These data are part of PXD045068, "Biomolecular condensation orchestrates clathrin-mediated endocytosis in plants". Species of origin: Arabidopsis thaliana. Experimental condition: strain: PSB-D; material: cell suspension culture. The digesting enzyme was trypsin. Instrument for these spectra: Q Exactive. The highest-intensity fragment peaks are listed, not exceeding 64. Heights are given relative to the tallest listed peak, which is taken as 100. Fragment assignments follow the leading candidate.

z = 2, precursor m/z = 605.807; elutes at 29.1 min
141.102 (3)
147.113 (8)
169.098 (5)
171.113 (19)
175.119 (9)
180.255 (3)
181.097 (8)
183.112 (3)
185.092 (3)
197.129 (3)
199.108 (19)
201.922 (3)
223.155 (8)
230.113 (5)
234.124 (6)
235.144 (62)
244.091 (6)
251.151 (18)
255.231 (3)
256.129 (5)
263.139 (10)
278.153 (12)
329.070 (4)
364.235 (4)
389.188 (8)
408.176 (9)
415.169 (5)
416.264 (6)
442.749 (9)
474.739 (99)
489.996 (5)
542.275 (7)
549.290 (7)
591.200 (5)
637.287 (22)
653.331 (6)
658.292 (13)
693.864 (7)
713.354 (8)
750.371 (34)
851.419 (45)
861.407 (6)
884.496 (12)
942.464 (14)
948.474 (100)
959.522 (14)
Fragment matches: y1 +K at 147.113, y2 +M at 278.153, y5 +TEE at 637.287, y6 +I at 750.371, y7 +T at 851.419, y8 +P at 948.474, y8^2+ at 474.739, b2 +YV at 263.139, y3-18 at 389.188, a2 at 235.144, internal PT-28 at 171.113, internal PT-18 at 181.097, internal VP at 197.129, internal PT at 199.108
Candidate sequences:
  YVPTITEEMK | 0.99
Molecular formula: C54H87N11O18S
Monoisotopic mass: 1209.5951 Da
Matched intensity: 67%
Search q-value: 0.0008
Order not shown by the fragments: Y1-V2, T6-E8